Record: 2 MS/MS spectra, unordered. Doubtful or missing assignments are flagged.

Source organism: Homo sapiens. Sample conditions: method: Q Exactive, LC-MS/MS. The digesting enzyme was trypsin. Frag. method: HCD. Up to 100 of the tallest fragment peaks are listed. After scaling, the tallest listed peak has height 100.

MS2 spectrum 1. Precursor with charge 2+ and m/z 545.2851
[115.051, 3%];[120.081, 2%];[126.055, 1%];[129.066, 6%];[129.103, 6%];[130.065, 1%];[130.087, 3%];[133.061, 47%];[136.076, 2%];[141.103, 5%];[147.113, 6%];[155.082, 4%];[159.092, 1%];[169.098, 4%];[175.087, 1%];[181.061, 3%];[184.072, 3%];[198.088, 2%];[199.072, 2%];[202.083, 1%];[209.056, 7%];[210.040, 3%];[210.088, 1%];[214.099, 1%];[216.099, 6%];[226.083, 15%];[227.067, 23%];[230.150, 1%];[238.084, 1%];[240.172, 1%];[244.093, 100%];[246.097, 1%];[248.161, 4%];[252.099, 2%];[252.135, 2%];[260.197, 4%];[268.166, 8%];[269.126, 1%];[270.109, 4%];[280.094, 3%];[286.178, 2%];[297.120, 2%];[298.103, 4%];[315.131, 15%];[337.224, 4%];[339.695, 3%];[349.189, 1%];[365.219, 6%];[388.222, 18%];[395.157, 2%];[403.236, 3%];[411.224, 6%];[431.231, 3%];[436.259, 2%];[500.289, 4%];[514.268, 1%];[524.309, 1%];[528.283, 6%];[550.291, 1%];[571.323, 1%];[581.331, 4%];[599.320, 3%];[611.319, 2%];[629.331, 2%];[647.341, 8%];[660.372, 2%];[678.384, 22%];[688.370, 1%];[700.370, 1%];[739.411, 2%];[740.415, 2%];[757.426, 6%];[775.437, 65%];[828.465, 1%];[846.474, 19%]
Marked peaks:
147.113,y1
248.161,y2
411.224,y3
524.309,y4
581.331,y5
678.384,y6
339.695,y6(2+)
775.437,y7
388.222,y7(2+)
846.474,y8
244.093,b2
315.131,b3
129.103,y1-H2O
130.087,y1-NH3
230.150,y2-H2O
660.372,y6-H2O
757.426,y7-H2O
828.465,y8-H2O
226.083,b2-H2O
227.067,b2-NH3
297.120,b3-H2O
298.103,b3-NH3
395.157,b4-NH3
216.099,a2
141.103,int(AP-CO)
155.082,int(PG)
169.098,int(AP)
252.135,int(PPG)
268.166,int(PGL)
365.219,int(PPGL)
431.231,int(PGLY)
528.283,int(PPGLY)
629.331,int(PPGLYT)
136.076,Imm-Y
Sequences that fit:
  N[Deamidated]QAPPGLYTK (moderate, 65%)
  NQ[Deamidated]APPGLYTK (very low, 30%)
Protein's organism: Homo sapiens

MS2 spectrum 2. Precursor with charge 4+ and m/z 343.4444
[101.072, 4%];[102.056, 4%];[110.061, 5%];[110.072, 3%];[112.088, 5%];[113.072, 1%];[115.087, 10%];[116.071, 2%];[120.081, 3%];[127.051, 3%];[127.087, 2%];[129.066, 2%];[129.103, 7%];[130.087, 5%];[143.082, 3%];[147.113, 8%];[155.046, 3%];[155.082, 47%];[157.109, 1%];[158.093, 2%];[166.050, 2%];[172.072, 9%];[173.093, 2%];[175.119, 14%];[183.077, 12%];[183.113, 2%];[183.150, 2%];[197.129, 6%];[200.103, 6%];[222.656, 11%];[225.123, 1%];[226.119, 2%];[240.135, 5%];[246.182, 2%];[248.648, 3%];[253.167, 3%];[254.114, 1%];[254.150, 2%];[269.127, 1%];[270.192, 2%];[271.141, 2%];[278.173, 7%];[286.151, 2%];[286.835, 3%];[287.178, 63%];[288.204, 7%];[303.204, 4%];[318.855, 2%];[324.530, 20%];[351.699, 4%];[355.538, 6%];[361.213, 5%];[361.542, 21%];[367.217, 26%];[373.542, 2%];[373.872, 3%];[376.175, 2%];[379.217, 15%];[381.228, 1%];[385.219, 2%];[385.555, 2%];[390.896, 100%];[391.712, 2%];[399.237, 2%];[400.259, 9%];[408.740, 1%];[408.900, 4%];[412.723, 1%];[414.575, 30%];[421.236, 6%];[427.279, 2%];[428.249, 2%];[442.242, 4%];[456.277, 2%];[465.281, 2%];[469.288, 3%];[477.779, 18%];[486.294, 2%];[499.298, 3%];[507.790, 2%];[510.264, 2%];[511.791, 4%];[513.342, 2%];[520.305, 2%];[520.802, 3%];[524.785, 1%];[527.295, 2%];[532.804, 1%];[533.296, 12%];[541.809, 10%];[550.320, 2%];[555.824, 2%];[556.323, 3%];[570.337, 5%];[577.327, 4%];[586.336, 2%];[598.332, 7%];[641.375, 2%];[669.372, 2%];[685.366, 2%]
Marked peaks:
175.119,y1
288.204,y2
222.656,y3(2+)
287.178,y4(2+)
351.699,y5(2+)
286.835,y6(3+)
486.294,y7(2+)
324.530,y7(3+)
550.320,y8(2+)
367.217,y8(3+)
390.896,y9(3+)
414.575,y10(3+)
669.372,b6
157.109,y1-H2O
158.093,y1-NH3
270.192,y2-H2O
427.279,y3-NH3
556.323,y4-NH3
278.173,y4-H2O(2+)
685.366,y5-NH3
421.236,y6-NH3(2+)
477.779,y7-NH3(2+)
541.809,y8-NH3(2+)
577.327,y9-NH3(2+)
183.077,b2-H2O
254.114,b3-H2O
102.056,a1
173.093,a2
641.375,a6
115.087,int(AA-CO)
143.082,int(AA)
200.103,int(AQ)
271.141,int(AAQ)
286.151,int(RE)
381.228,int(LRE-H2O)
399.237,int(LRE)
469.288,int(AQLR)
527.295,int(QLRE)
101.072,Imm-Q
112.088,Imm-R-NH3
Sequences that fit:
  EAAQLREERLR (very high, 99%)
Modifications: none | Chemical formula: C56H99N21O19 | Mass error: +4.3 ppm | Protein's organism: Homo sapiens